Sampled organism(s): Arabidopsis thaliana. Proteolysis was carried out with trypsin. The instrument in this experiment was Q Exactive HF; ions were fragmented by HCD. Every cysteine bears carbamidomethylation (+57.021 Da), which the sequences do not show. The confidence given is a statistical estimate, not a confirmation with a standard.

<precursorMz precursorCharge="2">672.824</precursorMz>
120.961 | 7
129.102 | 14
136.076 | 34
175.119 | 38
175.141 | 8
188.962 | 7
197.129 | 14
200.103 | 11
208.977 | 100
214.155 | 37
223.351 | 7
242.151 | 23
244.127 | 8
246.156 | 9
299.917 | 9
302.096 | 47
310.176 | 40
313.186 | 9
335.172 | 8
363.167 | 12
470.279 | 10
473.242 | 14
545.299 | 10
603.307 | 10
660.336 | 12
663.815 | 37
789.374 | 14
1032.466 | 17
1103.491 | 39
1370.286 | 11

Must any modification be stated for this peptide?
None.

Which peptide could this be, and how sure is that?
QLANEEDEQLR - firm, 99%

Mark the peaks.
1103.491 y9, 175.119 y1, 214.155 a2, 663.815 prec-H2O^2, 242.151 b2, 1032.466 y8, 789.374 y6, 660.336 y5, 545.299 y4, 313.186 b3

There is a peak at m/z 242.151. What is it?
m/z 242.151 = b2; the first 2 residues (QL), charge 1+.

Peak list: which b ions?
b2 and b3.

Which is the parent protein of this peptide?
Uncharacterized protein T17J13.100 (T17J13.100, Q9M1R0), residues 117 to 127 (shared; other genes: 4).